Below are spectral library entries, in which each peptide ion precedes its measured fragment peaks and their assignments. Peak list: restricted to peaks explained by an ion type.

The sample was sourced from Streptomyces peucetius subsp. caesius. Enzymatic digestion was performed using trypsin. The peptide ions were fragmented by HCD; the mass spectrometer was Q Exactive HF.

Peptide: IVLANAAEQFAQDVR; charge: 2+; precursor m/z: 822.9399
213.16(10000) = b2,274.19(9258) = y2,185.17(7480) = a2,1063.52(6587) = y9,1248.60(4648) = y11,992.48(4368) = y8,1319.64(3640) = y12,1134.55(3513) = y10,863.44(3267) = y7,175.12(2986) = y1,
326.24(2961) = b3,735.38(2639) = y6,1432.71(2214) = y13,588.31(2185) = y5,299.17(1858) = LAN internal,120.08(1677) = imm(F),257.12(1469) = ANA internal,186.09(1338) = AN internal,185.13(1293) = LA internal,370.21(1114) = LANA internal,
284.20(1086) = VLA internal,517.28(1083) = y4,389.22(1042) = y3,494.30(797) = b5-NH3,846.41(761) = y7-NH3,158.09(760) = y1-NH3,157.13(720) = LA-CO internal,397.28(714) = b4,975.47(586) = y8-H2O+i,974.47(570) = y8-H2O,
582.36(545) = b6,565.33(511) = b6-NH3,398.24(469) = VLAN internal,1303.60(445) = y12-NH3+i,1415.68(387) = y13-NH3,1302.60(372) = y12-NH3,369.29(331) = a4,1117.53(313) = y10-NH3,500.24(306) = y4-NH3
P(correct): 0.99

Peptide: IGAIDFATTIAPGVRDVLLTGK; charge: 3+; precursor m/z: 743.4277
242.15(10000) = b3,171.11(7798) = b2,1154.69(6630) = y11,1225.73(3975) = y12,204.13(3610) = y2,305.18(3564) = y3,770.96(2300) = y15²⁺,357.18(2154) = GAID internal,806.48(1943) = y16²⁺,937.54(1617) = y18²⁺,
201.12(1539) = y4-NH3²⁺,1338.80(1500) = y13,880.00(1481) = y17²⁺,300.16(1429) = AID internal,720.43(1412) = y14²⁺,418.26(1334) = y4,186.12(1251) = y2-H2O,577.85(1235) = y11²⁺,334.14(1118) = DFA internal,254.15(1106) = PGV internal,
1540.91(1004) = y15,613.87(968) = y12²⁺+i,214.15(927) = a3,613.37(860) = y12²⁺,376.19(813) = IDF internal,669.90(768) = y13²⁺,531.35(763) = y5,871.49(750) = y17-NH3²⁺,226.12(737) = APG internal,1136.67(720) = y11-H2O,
470.26(633) = b5,325.19(606) = APGV internal
P(correct): 0.99

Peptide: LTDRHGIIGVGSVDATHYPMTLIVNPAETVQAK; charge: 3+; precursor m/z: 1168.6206
1611.88(10000) = y15,947.49(5298) = y17-H2O²⁺,843.46(5132) = y8,865.46(4392) = b17²⁺,946.99(3970) = b18²⁺,957.50(2507) = y9,1420.76(2328) = b14,1056.57(2134) = y10,856.46(1927) = b17-H2O²⁺,1331.20(1788) = b25²⁺,
1574.84(1627) = b16-H2O,1592.85(1616) = b16,1775.92(1521) = y16+i,906.51(1519) = b8,546.32(1479) = y5,710.88(1471) = b14²⁺,346.21(1379) = y3,329.18(1270) = y3-NH3,1892.93(1188) = b18,1774.93(1149) = y16,
856.94(1132) = b17-NH3²⁺,1274.17(1085) = b24²⁺,1224.63(1082) = b23²⁺,796.92(1030) = b16²⁺,1729.88(998) = b17,1159.58(986) = b22-NH3²⁺,328.20(977) = y3-H2O,938.47(936) = b18-NH3²⁺,1282.73(934) = y12,746.39(903) = y7,
1062.59(897) = b10,445.28(872) = y4,1111.55(850) = b21²⁺,787.91(837) = b16-H2O²⁺,1102.54(833) = b21-H2O²⁺,486.27(796) = b4,1103.06(788) = b21-NH3²⁺,1491.79(746) = b15,1162.95(740) = prec-NH3³⁺,298.14(706) = PAE internal,
937.97(689) = b18-H2O²⁺,793.43(657) = b7,273.13(641) = HY-CO internal,1159.10(638) = b22-H2O²⁺,556.32(606) = PMTLI internal,1383.77(599) = y13,594.83(591) = b12-H2O²⁺,443.23(590) = PMTL internal,655.39(560) = PMTLIV internal,301.13(555) = HY internal,
270.18(534) = IGV internal,1305.71(529) = b13,399.19(471) = PAET internal,623.33(450) = b5,940.48(435) = y9-NH3,412.18(417) = NPAE internal,644.37(410) = b13-H2O²⁺,675.37(401) = y6,1322.69(397) = b25-NH3²⁺,1521.26(371) = b29-H2O²⁺,
330.15(371) = PMT internal
P(correct): 0.99